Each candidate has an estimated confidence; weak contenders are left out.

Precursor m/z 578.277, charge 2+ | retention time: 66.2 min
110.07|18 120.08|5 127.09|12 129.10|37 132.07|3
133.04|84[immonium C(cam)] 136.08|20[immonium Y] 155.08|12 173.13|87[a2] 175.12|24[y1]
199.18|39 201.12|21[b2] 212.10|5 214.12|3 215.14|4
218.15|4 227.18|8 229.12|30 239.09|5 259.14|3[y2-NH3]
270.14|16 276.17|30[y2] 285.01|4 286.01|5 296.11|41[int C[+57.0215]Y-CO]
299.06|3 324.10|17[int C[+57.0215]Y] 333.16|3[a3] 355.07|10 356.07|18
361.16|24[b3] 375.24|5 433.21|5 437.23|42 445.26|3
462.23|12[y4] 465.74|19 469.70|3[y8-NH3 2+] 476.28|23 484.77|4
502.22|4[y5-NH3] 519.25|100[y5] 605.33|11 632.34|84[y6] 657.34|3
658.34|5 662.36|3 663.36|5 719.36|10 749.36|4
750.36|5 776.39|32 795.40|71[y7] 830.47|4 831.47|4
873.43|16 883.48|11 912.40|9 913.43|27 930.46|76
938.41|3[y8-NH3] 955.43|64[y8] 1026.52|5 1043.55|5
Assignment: SLC[+57.0215]YLGGETR
Confidence: confident
Other possibilities: none found
Modified residues: carbamidomethylation on C3; Chemical formula: C48H78N14O17S; Calculated mass: 1154.5390 Da; Intensity explained: 55%; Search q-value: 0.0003; Neutral mass: 1154.539 Da; Order not fixed by the main ion series: S1-L2, G7-E8

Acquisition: The enzyme used for digestion was trypsin. What were the spectra measured on? Q Exactive.